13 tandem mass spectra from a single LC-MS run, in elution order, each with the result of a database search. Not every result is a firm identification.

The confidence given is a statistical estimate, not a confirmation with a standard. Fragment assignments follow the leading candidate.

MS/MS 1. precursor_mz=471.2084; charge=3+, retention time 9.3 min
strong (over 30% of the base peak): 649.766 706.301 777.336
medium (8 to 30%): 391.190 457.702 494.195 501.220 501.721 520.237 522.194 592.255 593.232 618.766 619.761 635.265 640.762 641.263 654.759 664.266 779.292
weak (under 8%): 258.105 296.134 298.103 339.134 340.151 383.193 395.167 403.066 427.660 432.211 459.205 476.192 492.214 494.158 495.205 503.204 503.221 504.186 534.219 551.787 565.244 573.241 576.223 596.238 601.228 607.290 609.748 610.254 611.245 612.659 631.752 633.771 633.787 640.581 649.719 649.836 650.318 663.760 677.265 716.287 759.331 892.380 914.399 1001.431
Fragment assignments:
296.13,int ASH
298.10,int DE[Dehydrated]A
340.15,b3
391.19,y3
395.17,int HAAD
457.70,y8 2+
492.21,y9-H2O 2+
501.22,y9 2+
503.20,y4-NH3
520.24,y4
592.26,y11 2+
610.25,b12-H2O 2+
635.27,y5
640.76,y12-H2O 2+
641.26,y12-H2O 2+ iso1
649.77,y12 2+
777.34,y7
892.38,b9
914.40,y8
1001.43,y9
Peptide: LDE[Dehydrated]ASHAADESER (85%)
Modifications: dehydration on E3 | Calculated mass: 1410.6012 Da | Bond coverage: 9 of 12

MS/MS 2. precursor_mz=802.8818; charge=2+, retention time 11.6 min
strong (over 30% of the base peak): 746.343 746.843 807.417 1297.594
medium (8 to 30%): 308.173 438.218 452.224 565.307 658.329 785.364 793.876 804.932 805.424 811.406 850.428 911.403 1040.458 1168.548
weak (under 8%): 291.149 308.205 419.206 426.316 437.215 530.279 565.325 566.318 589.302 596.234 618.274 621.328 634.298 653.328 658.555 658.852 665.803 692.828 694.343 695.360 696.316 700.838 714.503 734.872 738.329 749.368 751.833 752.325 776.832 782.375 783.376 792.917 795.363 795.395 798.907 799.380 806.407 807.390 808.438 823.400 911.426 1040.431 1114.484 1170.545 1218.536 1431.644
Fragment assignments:
308.17,b2
419.21,b3-H2O
437.22,b3
452.22,int H[Carbamidomethyl]EK
565.31,b4
653.33,y5
694.34,b5
746.34,y11 2+
746.84,y11 2+ iso1
782.38,y6
793.88,precursor-H2O 2+
823.40,b6
911.40,y7
1040.46,y8
1168.55,y9
1297.59,y10
Peptide: IH[Carbamidomethyl]EKEEEFETTR (75%)

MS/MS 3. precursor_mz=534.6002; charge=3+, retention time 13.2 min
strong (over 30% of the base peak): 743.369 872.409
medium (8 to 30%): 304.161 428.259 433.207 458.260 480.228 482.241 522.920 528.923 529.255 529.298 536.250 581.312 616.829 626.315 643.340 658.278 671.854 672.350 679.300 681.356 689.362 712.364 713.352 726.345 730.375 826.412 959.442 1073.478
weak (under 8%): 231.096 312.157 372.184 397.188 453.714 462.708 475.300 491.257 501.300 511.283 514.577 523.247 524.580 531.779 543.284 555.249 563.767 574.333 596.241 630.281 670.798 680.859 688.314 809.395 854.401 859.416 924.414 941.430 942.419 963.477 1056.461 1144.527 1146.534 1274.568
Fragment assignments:
231.10,int TE
304.16,y2
372.18,y6 2+
433.21,y3
458.26,b4
480.23,y8 2+
501.30,a5
511.28,b5-H2O
528.92,precursor-NH3 3+
529.26,precursor-NH3 3+ iso1
529.30,b5
563.77,y10-H2O 2+
626.32,b6-NH3
630.28,y5
643.34,b6
679.30,y12-NH3 2+
712.36,b7-H2O
713.35,b7-NH3
726.35,y6-NH3
730.38,b7
743.37,y6
854.40,y7-H2O
859.42,b8
872.41,y7
941.43,y8-H2O
942.42,y8-NH3
959.44,y8
1056.46,y9-NH3
1073.48,y9
1144.53,y10
Peptide: KVTEANSELT[Dehydrated]NEER (75%); KVTEANSELTNE[Dehydrated]ER (10%)
Too few site-determining ions to place the modification firmly.

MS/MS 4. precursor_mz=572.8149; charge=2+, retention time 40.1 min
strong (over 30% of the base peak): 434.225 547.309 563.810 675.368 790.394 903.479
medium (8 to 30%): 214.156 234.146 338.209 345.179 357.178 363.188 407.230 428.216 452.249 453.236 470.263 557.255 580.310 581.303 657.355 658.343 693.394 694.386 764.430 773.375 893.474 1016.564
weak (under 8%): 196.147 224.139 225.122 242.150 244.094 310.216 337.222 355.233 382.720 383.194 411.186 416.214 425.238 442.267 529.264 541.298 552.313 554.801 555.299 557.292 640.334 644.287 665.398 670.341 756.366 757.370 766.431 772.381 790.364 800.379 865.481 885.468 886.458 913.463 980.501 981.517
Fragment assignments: none made
Peptide: not identified

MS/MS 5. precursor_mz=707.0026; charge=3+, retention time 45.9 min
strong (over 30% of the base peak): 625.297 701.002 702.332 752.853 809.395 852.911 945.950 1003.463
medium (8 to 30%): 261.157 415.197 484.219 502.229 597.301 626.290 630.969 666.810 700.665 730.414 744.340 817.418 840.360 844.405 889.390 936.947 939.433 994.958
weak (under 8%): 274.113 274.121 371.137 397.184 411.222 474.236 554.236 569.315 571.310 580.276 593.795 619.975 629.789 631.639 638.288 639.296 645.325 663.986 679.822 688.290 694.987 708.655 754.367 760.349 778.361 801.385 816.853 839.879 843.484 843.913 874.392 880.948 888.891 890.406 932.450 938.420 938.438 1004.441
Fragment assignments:
261.16,y2
274.12,int WS
397.18,b3-H2O
415.20,b3
474.24,a4
484.22,b4-H2O
502.23,b4
597.30,b5-H2O
630.97,y16 3+
666.81,y11 2+
701.00,precursor-H2O 3+
702.33,y12 2+
744.34,y13-NH3 2+
752.85,y13 2+
809.40,y14 2+
817.42,y7
843.91,y15-H2O 2+
844.41,y15-NH3 2+
852.91,y15 2+
932.45,y8
936.95,y16-H2O 2+
945.95,y16 2+
994.96,y17-NH3 2+
1003.46,y17 2+
Peptide: IDWSLTADREDNSNQINK (75%)

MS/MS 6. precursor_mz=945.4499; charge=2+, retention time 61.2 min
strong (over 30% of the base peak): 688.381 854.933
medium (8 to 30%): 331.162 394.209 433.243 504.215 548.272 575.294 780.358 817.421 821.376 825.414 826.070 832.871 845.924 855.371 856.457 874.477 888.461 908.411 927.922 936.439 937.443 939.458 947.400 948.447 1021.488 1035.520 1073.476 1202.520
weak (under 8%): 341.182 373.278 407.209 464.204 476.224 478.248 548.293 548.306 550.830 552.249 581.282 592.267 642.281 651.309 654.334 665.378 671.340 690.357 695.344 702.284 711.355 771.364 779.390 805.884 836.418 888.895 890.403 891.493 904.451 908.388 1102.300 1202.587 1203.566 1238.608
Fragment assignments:
433.24,y5
548.27,y6
575.29,b6
688.38,b7
695.34,y7
817.42,b8
855.37,y8
888.46,b9
888.90,y17 2+
936.44,precursor-H2O 2+
1035.52,b10
1073.48,y10
1202.52,y11
Peptide: ILGN[Ammonia-loss]GHLEAFC[Carbamidomethyl]FDTAGGK (70%)

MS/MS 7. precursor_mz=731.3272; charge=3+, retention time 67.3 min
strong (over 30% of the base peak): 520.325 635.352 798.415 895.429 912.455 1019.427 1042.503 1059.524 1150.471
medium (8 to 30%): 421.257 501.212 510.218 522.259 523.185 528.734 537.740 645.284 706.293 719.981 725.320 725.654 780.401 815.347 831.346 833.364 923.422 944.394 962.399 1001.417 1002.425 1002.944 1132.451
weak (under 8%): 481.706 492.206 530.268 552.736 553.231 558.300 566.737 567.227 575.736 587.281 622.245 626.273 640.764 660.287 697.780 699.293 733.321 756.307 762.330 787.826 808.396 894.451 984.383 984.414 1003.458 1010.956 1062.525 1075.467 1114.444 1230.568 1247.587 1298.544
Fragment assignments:
421.26,y3
481.71,b9 2+
501.21,b10-H2O 2+
510.22,b10 2+
520.33,y4
523.19,int FN[Ammonia-loss]YD
566.74,b11-H2O 2+
567.23,b11-NH3 2+
575.74,b11 2+
587.28,y9 2+
635.35,y5
640.76,b12-NH3 2+
697.78,b13 2+
725.32,precursor-H2O 3+
725.65,precursor-NH3 3+
762.33,b7
780.40,y6-H2O
798.42,y6
815.35,b8-H2O
833.36,b8
895.43,y7
944.39,b9-H2O
962.40,b9
1001.42,b10-H2O
1002.43,b10-H2O iso1
1019.43,b10
1042.50,y8
1132.45,b11-H2O
1150.47,b11
1230.57,y10
Peptide: STNTKDDAEGMFN[Ammonia-loss]YDVFVR (55%)

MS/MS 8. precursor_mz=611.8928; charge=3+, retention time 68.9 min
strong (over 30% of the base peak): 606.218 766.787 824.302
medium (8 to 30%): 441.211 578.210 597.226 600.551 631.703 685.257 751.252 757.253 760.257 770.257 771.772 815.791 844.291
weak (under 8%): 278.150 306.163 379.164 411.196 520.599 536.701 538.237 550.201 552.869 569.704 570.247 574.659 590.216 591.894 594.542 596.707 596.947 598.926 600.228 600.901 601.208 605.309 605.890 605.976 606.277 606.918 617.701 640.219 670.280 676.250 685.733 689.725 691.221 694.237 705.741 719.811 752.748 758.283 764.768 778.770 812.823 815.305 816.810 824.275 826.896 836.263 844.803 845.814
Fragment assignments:
278.15,y2
441.21,y3
538.24,y4-NH3
569.70,y9-NH3 2+
578.21,y9 2+
605.89,precursor-H2O 3+
606.22,precursor-NH3 3+
670.28,y5
676.25,y11-H2O 2+
685.26,y11 2+
758.28,y12-NH3 2+
766.79,y12 2+
815.31,y13-H2O 2+
815.79,y13-NH3 2+
824.30,y13 2+
Peptide: WDYVDGENFDNYMK plus a calcium ion in place of two protons (+37.947 Da), site not determined (90%)

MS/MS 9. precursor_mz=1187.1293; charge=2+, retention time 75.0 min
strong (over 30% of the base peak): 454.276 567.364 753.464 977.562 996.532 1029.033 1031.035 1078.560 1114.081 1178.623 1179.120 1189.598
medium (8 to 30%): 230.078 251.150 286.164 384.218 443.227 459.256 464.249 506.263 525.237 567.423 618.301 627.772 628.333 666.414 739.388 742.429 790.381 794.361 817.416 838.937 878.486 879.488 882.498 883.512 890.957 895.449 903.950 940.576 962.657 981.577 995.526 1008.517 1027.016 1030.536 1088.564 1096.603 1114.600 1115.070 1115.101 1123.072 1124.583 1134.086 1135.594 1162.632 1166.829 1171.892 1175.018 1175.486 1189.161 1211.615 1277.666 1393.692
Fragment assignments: none made
Peptide: not identified

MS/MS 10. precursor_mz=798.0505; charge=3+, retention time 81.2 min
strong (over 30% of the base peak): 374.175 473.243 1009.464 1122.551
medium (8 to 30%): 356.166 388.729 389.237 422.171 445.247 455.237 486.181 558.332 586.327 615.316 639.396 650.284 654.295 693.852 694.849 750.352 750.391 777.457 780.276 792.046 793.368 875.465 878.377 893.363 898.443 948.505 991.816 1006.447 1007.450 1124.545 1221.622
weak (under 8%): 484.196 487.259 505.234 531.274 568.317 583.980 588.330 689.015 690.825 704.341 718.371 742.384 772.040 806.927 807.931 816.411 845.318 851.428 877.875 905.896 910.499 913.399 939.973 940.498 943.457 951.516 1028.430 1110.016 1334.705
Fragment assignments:
388.73,y6 2+
639.40,y5
689.02,y16 3+
693.85,y11 2+
750.39,y12 2+
780.28,b6
792.05,precursor-H2O 3+
806.93,y13 2+
875.47,y14 2+
893.36,b7
939.97,y15 2+
948.51,y8
1006.45,b8
1007.45,b8 iso1
Peptide: C[Pyro-carbamidomethyl]PSWEHIIYQFGDHTHLIR (35%)

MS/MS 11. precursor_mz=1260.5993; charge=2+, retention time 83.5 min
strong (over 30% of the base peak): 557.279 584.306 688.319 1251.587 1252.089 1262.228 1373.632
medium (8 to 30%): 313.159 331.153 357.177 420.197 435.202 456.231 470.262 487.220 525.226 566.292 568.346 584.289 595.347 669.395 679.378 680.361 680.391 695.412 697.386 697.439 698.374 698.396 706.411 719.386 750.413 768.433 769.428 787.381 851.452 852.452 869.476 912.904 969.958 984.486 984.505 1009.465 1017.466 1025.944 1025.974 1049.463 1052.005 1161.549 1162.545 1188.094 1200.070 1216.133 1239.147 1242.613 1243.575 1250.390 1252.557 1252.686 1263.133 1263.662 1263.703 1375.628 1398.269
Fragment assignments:
357.18,b3
456.23,y4
470.26,b4
557.28,y5
688.32,y6
787.38,y7
851.45,b8-NH3
852.45,b8-NH3 iso1
1161.55,y10
1162.55,y10 iso1
1251.59,precursor-NH3 2+
1252.09,precursor-NH3 2+ iso1
1373.63,y12
Peptide: ENLLVLAN[Deamidated]DYPDIC[Carbamidomethyl]TVMTHSGR selected as M+1 (85%); ENLLVLANDYPDIC[Carbamidomethyl]TVMTHSGR selected as M+2 (5%)
A deamidated peptide is hard to tell from a heavier isotope of the unmodified one.
Modifications: deamidation on N8 and carbamidomethylation on C14 | Calculated mass: 2518.1832 Da | Bond coverage: 8 of 21

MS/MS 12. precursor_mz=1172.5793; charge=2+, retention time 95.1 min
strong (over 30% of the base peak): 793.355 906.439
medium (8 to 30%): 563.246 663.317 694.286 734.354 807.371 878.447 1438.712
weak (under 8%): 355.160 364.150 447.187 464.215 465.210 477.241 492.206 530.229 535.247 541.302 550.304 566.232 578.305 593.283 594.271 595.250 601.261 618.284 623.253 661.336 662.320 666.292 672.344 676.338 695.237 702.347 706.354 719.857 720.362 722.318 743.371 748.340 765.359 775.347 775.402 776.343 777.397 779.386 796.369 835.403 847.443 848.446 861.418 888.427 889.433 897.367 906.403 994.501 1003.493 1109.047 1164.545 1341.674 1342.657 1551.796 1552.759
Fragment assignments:
364.15,int AEY
464.22,a5
492.21,b5
535.25,a6
563.25,b6
663.32,y5
666.29,a7
694.29,b7
719.86,y12 2+
720.36,y12 2+ iso1
734.35,y6
765.36,a8
775.35,b8-H2O
793.36,b8
847.44,y7
878.45,a9
888.43,b9-H2O
889.43,b9-H2O iso1
906.44,b9
994.50,y8
1003.49,b10
1438.71,y12
1551.80,y13
Peptide: AGAEYAMVLPPSYFLAW[Oxidation]ATNR (25%)

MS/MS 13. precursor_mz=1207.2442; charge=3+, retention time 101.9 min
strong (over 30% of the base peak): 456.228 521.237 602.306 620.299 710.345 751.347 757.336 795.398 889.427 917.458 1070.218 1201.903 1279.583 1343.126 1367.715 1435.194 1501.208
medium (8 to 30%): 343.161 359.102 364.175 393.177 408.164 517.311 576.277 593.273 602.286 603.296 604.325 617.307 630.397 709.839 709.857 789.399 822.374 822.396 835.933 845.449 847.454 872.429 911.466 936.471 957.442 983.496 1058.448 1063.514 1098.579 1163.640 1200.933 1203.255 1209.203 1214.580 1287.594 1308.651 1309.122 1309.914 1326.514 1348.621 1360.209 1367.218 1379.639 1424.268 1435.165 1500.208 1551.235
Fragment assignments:
521.24,b5
602.29,b6-H2O
620.30,b6
709.84,y12 2+
710.35,y12 2+ iso1
751.35,b7
822.37,b8
917.46,b9-H2O
1063.51,b10
1279.58,b12
1500.21,y26 2+
Peptide: FQSSAVMALQESC[Carbamidomethyl]ESYLVGLFEDTNLC[Carbamidomethyl]AIHAK selected as M+1 (25%); FQSSAVMALQESC[Carbamidomethyl]ESYLVGLFEDTN[Deamidated]LC[Carbamidomethyl]AIHAK (25%)
A deamidated peptide is hard to tell from a heavier isotope of the unmodified one.

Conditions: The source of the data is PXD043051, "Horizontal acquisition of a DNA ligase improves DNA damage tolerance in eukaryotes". Taxonomy: Adineta vaga. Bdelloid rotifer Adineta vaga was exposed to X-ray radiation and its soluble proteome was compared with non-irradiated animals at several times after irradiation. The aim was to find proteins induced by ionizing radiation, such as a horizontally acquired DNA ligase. Sample details: material: whole animal soluble protein extract. Proteins were proteolysed with trypsin. Mass spectrometer used: timsTOF Pro.